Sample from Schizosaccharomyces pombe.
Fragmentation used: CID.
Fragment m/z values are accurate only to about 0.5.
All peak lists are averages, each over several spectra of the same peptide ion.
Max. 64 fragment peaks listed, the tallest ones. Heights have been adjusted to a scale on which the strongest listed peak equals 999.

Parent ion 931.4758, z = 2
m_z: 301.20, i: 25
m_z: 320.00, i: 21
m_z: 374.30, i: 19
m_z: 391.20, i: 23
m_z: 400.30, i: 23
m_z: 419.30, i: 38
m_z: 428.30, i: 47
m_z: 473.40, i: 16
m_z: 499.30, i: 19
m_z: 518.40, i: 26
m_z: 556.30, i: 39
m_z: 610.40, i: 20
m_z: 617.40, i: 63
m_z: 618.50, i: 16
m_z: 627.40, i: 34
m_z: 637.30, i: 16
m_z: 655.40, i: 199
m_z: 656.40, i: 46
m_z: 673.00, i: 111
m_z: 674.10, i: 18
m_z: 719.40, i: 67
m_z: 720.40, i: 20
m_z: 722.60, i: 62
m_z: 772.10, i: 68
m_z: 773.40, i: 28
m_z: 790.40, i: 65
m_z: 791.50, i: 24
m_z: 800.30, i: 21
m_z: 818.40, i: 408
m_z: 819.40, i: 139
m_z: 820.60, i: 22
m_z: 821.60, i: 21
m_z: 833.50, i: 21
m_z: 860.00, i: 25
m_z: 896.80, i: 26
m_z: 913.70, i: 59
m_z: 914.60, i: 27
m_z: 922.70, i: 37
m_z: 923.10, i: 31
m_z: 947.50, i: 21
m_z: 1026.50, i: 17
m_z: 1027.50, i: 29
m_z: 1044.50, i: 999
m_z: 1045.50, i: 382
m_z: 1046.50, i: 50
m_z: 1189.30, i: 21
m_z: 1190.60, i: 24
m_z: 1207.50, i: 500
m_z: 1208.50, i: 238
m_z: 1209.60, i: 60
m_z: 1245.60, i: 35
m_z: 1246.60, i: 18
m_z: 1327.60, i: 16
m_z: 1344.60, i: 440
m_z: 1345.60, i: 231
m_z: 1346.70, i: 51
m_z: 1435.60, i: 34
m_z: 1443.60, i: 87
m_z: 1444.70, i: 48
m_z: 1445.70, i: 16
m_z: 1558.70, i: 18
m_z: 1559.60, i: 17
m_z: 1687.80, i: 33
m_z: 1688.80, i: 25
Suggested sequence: YGVVVHYPNSESLIER
Chance of being right: 0.99
Modified residues: none; Molecular formula: C84H128N22O26; Calculated mass: 1860.9370 Da; Intensity explained: 84%; Source protein: Mannose-1-phosphate guanyltransferase (mpg1, O74484); Organism: Schizosaccharomyces pombe; Residues the ladder does not order: Y1-V3, S10-E11, S12-I14
What each peak is: 320.00 -> b3+; 391.20 -> a4+; 400.30 -> y3-NH3+; 419.30 -> b4+; 518.40 -> b5+; 617.40 -> y5+; 618.50 -> y5+ isotope; 627.40 -> a6+; 637.30 -> b6-H2O+; 655.40 -> b6+; 656.40 -> b6+ isotope; 673.00 -> y11++; 722.60 -> y12++; 772.10 -> y13++; 790.40 -> a7+; 800.30 -> b7-H2O+; 818.40 -> b7+; 819.40 -> b7+ isotope; 833.50 -> y7+; 947.50 -> y8+; 1026.50 -> y9-H2O+; 1027.50 -> y9-NH3+; 1044.50 -> y9+; 1045.50 -> y9+ isotope; 1190.60 -> y10-NH3+; 1207.50 -> y10+; 1208.50 -> y10+ isotope; 1245.60 -> b11+; 1246.60 -> b11+ isotope; 1344.60 -> y11+; 1345.60 -> y11+ isotope; 1443.60 -> y12+; 1444.70 -> y12+ isotope; 1558.70 -> b14+; 1559.60 -> b14+ isotope; 1687.80 -> b15+; 1688.80 -> b15+ isotope